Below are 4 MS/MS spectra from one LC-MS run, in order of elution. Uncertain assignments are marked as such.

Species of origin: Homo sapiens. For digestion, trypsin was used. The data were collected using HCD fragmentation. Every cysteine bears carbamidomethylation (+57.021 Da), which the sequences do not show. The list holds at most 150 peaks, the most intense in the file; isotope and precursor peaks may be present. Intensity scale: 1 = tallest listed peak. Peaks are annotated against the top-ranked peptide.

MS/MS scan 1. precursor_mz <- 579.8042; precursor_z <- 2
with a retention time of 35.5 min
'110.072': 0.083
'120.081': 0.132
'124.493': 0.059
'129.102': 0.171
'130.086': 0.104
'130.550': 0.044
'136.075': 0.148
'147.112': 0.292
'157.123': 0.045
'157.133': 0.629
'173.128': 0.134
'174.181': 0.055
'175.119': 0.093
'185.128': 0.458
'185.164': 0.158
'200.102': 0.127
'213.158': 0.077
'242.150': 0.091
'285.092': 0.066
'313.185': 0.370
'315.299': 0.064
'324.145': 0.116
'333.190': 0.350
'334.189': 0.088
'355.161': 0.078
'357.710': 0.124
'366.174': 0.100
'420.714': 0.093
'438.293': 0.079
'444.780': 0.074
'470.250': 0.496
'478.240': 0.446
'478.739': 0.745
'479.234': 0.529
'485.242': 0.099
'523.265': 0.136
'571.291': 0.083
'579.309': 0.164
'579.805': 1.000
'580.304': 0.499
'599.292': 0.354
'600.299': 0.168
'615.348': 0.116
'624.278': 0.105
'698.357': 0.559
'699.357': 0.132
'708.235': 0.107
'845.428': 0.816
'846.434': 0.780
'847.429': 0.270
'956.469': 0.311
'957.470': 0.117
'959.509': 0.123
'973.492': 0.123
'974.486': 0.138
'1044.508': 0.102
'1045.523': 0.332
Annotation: 147.112 y1 +K, 333.190 y2 +W, 470.250 y3 +H, 599.292 y4 +E, 698.357 y5 +V, 845.428 y6 +F, 973.492 y7 +Q, 185.128 b2 +LA, 313.185 b3 +Q, 129.102 y1-H2O, 130.086 y1-NH3, 956.469 y7-NH3, 478.240 y7-H2O(2+), 478.739 y7-NH3(2+), 157.133 a2, 579.309 precursor(2+), 200.102 internal-AQ, 324.145 internal-HW, 366.174 internal-VEH, 110.072 imm. H, 120.081 imm. F, 600.299 y4 M+1, 699.357 y5 M+1, 846.434 y6 M+1, 957.470 y7-NH3 M+1
Peptide call: LAQFVEHWK picked at isotope +1
Confidence: more likely than not, 80%
Also possible: LAQ(deam)FVEHWK (less likely, 5%)
Protein match: Spectrin alpha chain, non-erythrocytic 1 (SPTAN1, Q13813); Residues: 1845-1853

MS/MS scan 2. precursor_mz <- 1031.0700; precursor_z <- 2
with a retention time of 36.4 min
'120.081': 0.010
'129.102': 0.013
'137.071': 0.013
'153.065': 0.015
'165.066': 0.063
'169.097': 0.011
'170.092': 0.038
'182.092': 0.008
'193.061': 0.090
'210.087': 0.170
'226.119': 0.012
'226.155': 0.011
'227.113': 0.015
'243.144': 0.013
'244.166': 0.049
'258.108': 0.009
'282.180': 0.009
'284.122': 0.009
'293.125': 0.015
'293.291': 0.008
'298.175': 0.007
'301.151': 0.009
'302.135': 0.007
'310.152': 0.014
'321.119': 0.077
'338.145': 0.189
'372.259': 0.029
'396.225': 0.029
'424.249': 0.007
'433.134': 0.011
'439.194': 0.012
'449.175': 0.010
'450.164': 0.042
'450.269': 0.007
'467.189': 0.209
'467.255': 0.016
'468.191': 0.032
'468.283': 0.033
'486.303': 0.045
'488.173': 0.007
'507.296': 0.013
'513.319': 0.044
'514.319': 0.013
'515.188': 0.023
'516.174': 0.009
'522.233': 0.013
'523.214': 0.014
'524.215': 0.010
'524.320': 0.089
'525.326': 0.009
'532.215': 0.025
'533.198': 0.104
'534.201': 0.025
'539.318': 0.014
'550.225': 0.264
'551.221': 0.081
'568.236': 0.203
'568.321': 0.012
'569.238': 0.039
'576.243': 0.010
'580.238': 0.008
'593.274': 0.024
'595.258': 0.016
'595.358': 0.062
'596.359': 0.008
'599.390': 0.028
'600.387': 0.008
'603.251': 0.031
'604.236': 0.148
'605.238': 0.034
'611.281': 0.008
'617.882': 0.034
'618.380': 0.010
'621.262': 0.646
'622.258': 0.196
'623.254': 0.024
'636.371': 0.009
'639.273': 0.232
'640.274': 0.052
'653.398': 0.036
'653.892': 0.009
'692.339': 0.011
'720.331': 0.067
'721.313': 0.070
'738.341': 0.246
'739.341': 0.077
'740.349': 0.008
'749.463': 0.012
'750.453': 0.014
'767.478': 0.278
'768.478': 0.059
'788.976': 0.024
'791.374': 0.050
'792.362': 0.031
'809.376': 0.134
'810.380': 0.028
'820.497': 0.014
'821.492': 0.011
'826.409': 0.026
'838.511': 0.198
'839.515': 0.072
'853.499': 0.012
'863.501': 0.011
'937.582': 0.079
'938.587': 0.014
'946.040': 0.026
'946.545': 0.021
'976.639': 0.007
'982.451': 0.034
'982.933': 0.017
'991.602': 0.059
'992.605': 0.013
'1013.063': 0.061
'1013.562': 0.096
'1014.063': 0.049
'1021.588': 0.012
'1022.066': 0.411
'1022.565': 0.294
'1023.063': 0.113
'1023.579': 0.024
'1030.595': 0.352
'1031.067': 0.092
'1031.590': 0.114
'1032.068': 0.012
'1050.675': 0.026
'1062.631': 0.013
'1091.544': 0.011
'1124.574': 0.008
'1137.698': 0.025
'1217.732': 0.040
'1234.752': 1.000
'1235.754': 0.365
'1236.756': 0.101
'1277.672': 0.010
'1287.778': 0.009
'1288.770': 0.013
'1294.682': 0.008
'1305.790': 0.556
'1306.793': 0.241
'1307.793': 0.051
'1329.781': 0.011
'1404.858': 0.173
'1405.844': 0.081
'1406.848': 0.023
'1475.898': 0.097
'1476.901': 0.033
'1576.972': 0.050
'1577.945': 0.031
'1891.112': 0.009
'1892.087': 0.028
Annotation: 244.166 y2 +PK, 372.259 y3 +K, 486.303 y4 +N, 599.390 y5 +L, 767.478 y7 +PA, 838.511 y8 +A, 937.582 y9 +V, 1050.675 y10 +L, 1137.698 y11 +S, 1234.752 y12 +P, 617.882 y12(2+), 1305.790 y13 +A, 653.398 y13(2+), 1404.858 y14 +V, 1475.898 y15 +A, 788.976 y16(2+) +T, 853.499 y17(2+) +E, 946.040 y19(2+) +GQ, 129.102 y1-H2O, 226.155 y2-H2O, 750.453 y7-NH3, 1217.732 y12-NH3, 1287.778 y13-H2O, 1288.770 y13-NH3, 210.087 b2-H2O, 338.145 b3-H2O, 467.189 b4-H2O, 568.236 b5-H2O, 639.273 b6-H2O, 738.341 b7-H2O, 809.376 b8-H2O, 1022.066 precursor-H2O(2+), 1031.067 precursor(2+), 169.097 internal-AP, 243.144 internal-NK, 258.108 internal-QE, 282.180 internal-PAL, 284.122 internal-ETA-H2O, 298.175 internal-PSL, 302.135 internal-ETA, 396.225 internal-PALN, 468.283 internal-PSLVA, 524.320 internal-PALNK, 468.191 b4-H2O M+1, 525.326 internal-PALNK M+1, 569.238 b5-H2O M+1, 618.380 y12(2+) M+1, 640.274 b6-H2O M+1, 739.341 b7-H2O M+1, 740.349 b7-H2O M+2, 768.478 y7 M+1, 810.380 b8-H2O M+1, 839.515 y8 M+1, 938.587 y9 M+1, 946.545 y19(2+) M+1, 1022.565 precursor-H2O(2+) M+1, 1023.063 precursor-H2O(2+) M+2, 1235.754 y12 M+1, 1236.756 y12 M+2, 1306.793 y13 M+1, 1307.793 y13 M+2, 1476.901 y15 M+1
Peptide call: (ac)-QGQETAVAPSLVAPALNKPK
Confidence: almost certain, 99%
Precursor error: -0.6 ppm; Explained intensity: 63%; Bond coverage: 16 of 19; Protein match: Microtubule-associated protein RP/EB family member 1 (MAPRE1, Q15691); Residues: 131-150

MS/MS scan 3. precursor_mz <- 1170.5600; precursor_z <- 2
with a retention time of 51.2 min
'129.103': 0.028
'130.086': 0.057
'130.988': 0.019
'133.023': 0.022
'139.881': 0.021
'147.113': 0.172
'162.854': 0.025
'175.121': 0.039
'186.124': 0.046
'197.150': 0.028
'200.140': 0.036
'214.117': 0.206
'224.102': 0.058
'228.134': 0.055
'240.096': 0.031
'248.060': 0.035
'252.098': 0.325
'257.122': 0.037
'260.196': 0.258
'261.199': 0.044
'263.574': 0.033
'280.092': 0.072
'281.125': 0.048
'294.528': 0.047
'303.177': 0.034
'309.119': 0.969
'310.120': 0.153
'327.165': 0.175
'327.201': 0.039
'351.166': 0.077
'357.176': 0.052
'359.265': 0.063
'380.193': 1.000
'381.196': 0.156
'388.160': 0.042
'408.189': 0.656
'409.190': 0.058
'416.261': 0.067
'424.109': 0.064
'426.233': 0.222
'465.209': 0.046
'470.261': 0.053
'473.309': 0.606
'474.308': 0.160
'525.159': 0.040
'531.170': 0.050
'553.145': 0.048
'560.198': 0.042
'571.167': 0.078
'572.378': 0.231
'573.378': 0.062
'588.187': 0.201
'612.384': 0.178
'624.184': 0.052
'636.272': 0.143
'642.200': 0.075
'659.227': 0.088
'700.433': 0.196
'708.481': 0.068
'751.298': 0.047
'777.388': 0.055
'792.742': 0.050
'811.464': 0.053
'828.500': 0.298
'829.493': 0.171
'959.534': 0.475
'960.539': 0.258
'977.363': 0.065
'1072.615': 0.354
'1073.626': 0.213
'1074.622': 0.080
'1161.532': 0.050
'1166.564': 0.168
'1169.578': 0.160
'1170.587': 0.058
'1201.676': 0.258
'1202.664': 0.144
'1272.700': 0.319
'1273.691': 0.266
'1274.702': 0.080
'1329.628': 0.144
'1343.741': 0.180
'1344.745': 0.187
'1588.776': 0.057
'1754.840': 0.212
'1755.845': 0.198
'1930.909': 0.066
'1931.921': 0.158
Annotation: 147.113 y1 +K, 260.196 y2 +L, 359.265 y3 +V, 473.309 y4 +N, 572.378 y5 +V, 700.433 y6 +Q, 828.500 y7 +Q, 959.534 y8 +M, 1072.615 y9 +L, 1201.676 y10 +E, 1272.700 y11 +A, 1343.741 y12 +A, 1930.909 y18, 129.103 y1-H2O, 130.086 y1-NH3, 811.464 y7-NH3, 1161.532 precursor-H2O(2+), 214.117 internal-GVG, 327.201 internal-NVL, 261.199 y2 M+1, 573.378 y5 M+1, 960.539 y8 M+1, 1073.626 y9 M+1, 1074.622 y9 M+2, 1344.745 y12 M+1
Peptide call: (ac)-NPGVGNGDDEAAELMQQVNVLK
Confidence: almost certain, 99%
Precursor error: -0.4 ppm; Explained intensity: 37%; Bond coverage: 13 of 21; Protein match: Microtubule-associated protein RP/EB family member 1 (MAPRE1, Q15691); Residues: 183-204

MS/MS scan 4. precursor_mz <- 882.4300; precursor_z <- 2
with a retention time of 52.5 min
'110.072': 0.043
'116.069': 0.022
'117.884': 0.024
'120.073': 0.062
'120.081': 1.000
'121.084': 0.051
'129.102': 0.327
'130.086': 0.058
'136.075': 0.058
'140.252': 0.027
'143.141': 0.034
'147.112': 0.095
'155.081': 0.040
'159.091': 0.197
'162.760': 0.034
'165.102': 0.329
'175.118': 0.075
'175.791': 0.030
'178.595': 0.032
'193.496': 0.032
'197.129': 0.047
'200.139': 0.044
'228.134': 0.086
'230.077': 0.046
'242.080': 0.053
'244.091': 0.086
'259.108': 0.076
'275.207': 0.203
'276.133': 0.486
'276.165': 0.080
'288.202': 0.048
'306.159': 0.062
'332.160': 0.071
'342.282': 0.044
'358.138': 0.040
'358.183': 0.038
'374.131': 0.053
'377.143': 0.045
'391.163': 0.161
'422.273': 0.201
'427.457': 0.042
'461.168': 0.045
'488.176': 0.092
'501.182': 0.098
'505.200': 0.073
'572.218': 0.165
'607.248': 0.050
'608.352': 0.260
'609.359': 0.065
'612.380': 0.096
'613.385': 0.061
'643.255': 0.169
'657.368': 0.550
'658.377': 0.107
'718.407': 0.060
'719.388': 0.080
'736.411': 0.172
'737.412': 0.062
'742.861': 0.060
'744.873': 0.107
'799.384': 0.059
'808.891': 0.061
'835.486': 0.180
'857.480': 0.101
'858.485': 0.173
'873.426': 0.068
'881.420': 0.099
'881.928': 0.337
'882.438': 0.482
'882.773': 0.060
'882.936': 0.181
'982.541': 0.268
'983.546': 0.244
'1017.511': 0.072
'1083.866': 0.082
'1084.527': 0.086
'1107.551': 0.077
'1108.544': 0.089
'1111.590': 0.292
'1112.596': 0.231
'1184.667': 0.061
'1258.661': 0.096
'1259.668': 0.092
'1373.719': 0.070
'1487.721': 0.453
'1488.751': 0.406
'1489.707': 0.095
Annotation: 147.112 y1 +K, 275.207 y2 +K, 422.273 y3 +F, 608.352 y4 +W, 736.411 y5 +Q, 835.486 y6 +V, 982.541 y7 +F, 1111.590 y8 +E, 1258.661 y9 +F, 1487.721 y11 +DN, 276.133 b2 +FQ, 391.163 b3 +D, 505.200 b4 +N, 808.891 b12(2+), 129.102 y1-H2O, 130.086 y1-NH3, 719.388 y5-NH3, 799.384 y12-H2O(2+), 259.108 b2-NH3, 374.131 b3-NH3, 488.176 b4-NH3, 873.426 precursor-NH3(2+), 881.928 precursor(2+), 200.139 internal-VQ-CO, 228.134 internal-VQ, 230.077 internal-DN, 244.091 internal-QD, 377.143 internal-DNF, 120.081 imm. F, 159.091 imm. W, 121.084 imm. F M+1, 609.359 y4 M+1, 737.412 y5 M+1, 983.546 y7 M+1, 1112.596 y8 M+1, 1259.668 y9 M+1
Peptide call: FQDNFEFVQWFKK picked at isotope +1
Confidence: highly likely, 90%
Explained intensity: 56%; Bond coverage: 11 of 12; Protein match: Microtubule-associated protein RP/EB family member 1 (MAPRE1, Q15691); Residues: 101-113